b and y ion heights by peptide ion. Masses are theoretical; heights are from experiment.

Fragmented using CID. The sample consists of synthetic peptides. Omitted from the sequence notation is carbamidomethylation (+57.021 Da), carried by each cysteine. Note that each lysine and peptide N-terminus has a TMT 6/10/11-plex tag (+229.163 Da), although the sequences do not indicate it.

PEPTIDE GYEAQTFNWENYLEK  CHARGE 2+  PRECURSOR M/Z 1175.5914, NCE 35
376.276/42 y1
450.255/24 b2
505.318/40 y2
579.298/97 b3
618.402/41 y3
650.335/47 b4
778.393/100 b5
781.466/43 y4
879.441/60 b6
886.446/1 y12(2+)
895.509/94 y5
1024.551/69 y6
1026.509/54 b7
1140.552/83 b8
1210.631/66 y7
1324.673/82 y8
1326.632/48 b9
1455.674/64 b10
1471.742/63 y9
1569.717/25 b11
1572.790/73 y10
1700.848/19 y11
1732.781/29 b12
1771.885/42 y12
1845.865/24 b13
1900.928/9 y13
1974.907/37 b14

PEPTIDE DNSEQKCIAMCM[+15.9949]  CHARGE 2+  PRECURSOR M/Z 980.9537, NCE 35
326.084/4 y2
345.197/12 b1
457.124/4 y3
459.240/2 b2
528.161/2 y4
546.272/2 b3
580.819/7 b6(2+)
641.246/2 y5
660.835/27 b7(2+)
675.315/17 b4
708.321/5 y9(2+)
717.377/45 b8(2+)
751.837/2 y10(2+)
752.895/96 b9(2+)
801.276/3 y6
803.373/11 b5
808.859/4 y11(2+)
818.415/78 b10(2+)
898.431/100 b11(2+)
1158.534/5 y7
1160.631/15 b6
1286.593/8 y8
1320.662/2 b7
1415.635/1 y9
1433.746/11 b8
1502.667/2 y10
1504.783/11 b9
1616.710/9 y11
1635.823/8 b10

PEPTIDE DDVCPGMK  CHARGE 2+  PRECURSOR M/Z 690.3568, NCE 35
331.199/3 y4(2+)
345.197/19 b1
376.276/23 y1
411.214/2 y5(2+)
460.224/92 b2
460.748/17 y6(2+)
507.316/9 y2
559.292/30 b3
564.338/8 y3
661.390/100 y4
719.323/45 b4
816.376/2 b5
821.421/43 y5
873.397/11 b6
920.490/54 y6
1004.438/13 b7
1035.516/17 y7

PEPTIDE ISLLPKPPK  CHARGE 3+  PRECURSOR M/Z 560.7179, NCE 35
188.642/2 y1(2+)
285.694/3 y3(2+)
343.254/21 b1
376.276/38 y1
430.286/11 b2
464.323/4 y4(2+)
473.328/15 y2
512.850/100 y5(2+)
543.370/28 b3
555.886/44 b6(2+)
569.392/19 y6(2+)
570.381/71 y3
604.413/3 b7(2+)
625.934/9 y7(2+)
656.454/62 b4
669.450/70 y8(2+)
753.507/8 b5
927.639/2 y4
1024.692/12 y5
1110.765/2 b6

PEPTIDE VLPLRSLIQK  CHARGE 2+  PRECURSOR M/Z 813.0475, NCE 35
329.239/79 b1
376.276/71 y1
404.784/1 b5(2+)
409.271/3 y5(2+)
442.323/79 b2
448.300/3 b6(2+)
487.321/22 y6(2+)
504.334/48 y2
539.375/8 b3
543.863/3 y7(2+)
561.384/9 b8(2+)
592.390/41 y8(2+)
617.418/34 y3
625.413/23 b9(2+)
648.932/36 y9(2+)
652.460/16 b4
730.502/33 y4
817.534/21 y5
895.593/9 b6
973.636/13 y6
1008.677/17 b7
1086.720/5 y7
1121.761/39 b8
1183.772/100 y8
1249.819/48 b9
1296.856/50 y9

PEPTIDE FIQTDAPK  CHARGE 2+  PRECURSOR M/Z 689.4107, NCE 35
376.276/29 y1
377.239/24 b1
473.328/33 y2
490.323/18 b2
544.366/83 y3
618.381/18 b3
659.393/8 y4
719.429/6 b4
760.440/13 y5
834.456/100 b5
888.499/13 y6
905.493/20 b6
1001.583/15 y7
1002.546/6 b7

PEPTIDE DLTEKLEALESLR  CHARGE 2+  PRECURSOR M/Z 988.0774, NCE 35
345.197/7 b1
375.235/7 y3
458.281/3 b2
504.278/2 y4
559.329/3 b3
579.860/2 b6(2+)
617.362/2 y5
644.395/20 y9(2+)
679.900/9 b8(2+)
688.399/25 y6
708.917/3 y10(2+)
736.442/7 b9(2+)
759.440/3 y11(2+)
800.964/9 b10(2+)
815.982/100 y12(2+)
817.441/8 y7
844.480/5 b11(2+)
901.022/7 b12(2+)
930.525/8 y8
1045.629/6 b5
1158.714/6 b6
1287.783/24 y9
1358.793/4 b8
1416.826/3 y10
1471.877/3 b9
1517.874/5 y11
1600.920/7 b10
1630.958/5 y12
1687.952/1 b11
1801.036/4 b12

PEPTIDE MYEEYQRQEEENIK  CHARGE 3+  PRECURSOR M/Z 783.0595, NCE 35
361.211/16 b1
376.276/55 y1
431.248/1 y5(2+)
489.360/16 y2
495.769/4 y6(2+)
524.274/19 b2
603.403/50 y3
615.295/42 b7(2+)
637.849/8 y8(2+)
653.317/61 b3
679.324/15 b8(2+)
701.878/8 y9(2+)
732.445/74 y4
743.845/78 b9(2+)
808.367/58 b10(2+)
847.931/59 y11(2+)
861.488/57 y5
872.888/55 b11(2+)
912.452/26 y12(2+)
929.909/66 b12(2+)
945.423/31 b5
986.451/31 b13(2+)
990.531/20 y6
993.984/100 y13(2+)
1073.481/27 b6
1118.589/20 y7
1486.683/3 b9
1615.726/3 b10
1971.896/1 b13

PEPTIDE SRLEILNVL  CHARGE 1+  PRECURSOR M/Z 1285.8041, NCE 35
473.303/19 b2
586.387/14 b3
715.430/77 b4
813.508/3 y7
828.514/19 b5
941.598/33 b6
969.609/12 y8
1055.641/100 b7
1154.709/95 b8

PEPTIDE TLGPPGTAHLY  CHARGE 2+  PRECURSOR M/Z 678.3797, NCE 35
295.165/1 y2
331.218/2 b1
432.224/6 y3
444.302/3 b2
501.323/6 b3
503.261/1 y4
531.301/100 b9(2+)
587.843/60 b10(2+)
598.376/1 b4
661.330/1 y6
752.450/2 b6
758.383/1 y7
853.498/8 b7
855.436/3 y8
912.457/2 y9
924.535/41 b8
1025.542/1 y10
1061.594/3 b9